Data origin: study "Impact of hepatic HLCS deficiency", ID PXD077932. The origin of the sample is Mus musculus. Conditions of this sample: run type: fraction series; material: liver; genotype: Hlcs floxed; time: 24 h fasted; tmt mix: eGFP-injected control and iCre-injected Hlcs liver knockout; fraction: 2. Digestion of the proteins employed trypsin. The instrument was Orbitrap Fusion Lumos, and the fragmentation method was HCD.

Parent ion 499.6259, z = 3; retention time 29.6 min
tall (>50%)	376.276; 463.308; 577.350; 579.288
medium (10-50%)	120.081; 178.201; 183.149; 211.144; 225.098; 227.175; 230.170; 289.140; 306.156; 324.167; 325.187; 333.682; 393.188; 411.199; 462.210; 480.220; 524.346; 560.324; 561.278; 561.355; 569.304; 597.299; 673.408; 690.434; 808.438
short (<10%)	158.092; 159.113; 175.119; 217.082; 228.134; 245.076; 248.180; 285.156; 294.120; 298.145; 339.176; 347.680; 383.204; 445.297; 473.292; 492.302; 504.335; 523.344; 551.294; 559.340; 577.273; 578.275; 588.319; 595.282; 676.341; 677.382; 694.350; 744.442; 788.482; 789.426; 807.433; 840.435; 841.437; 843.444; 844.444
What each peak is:
376.276  y(1) +K[+229.1629]
463.308  y(2) +S
577.350  y(3) +N
690.434  y(4) +L
324.167  b(3) +SVH
411.199  b(4) +S
597.299  b(6) +SV
694.350  b(7) +P
347.680  b(7)^2
807.433  b(8) +L
445.297  y(2)-18
559.340  y(3)-18
560.324  y(3)-17
673.408  y(4)-17
306.156  b(3)-18
393.188  b(4)-18
480.220  b(5)-18
579.288  b(6)-18
676.341  b(7)-18
789.426  b(8)-18
159.113  a(2)
383.204  a(4)
569.304  a(6)
183.149  internal-PL-28
211.144  internal-PL
225.098  internal-HS
227.175  internal-LL
228.134  internal-LN
230.170  intact tag
Call: SVHSSVPLLNSK[+229.1629], very strong
Mods: a TMT 6/10/11-plex tag on K12
Formula: C63[13C]4H114N17[15N]O20
Calculated monoisotopic mass: 1495.8561 Da
Precursor mass error: -0.2 ppm
Matched intensity: 71%
Bond coverage: 8 of 11
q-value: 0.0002
Protein match: Acetyl-CoA carboxylase 1 (Acaca, Q5SWU9)
Position in protein: 1904-1915
Protein's organism: Mus musculus
Precursor neutral mass: 1495.856 Da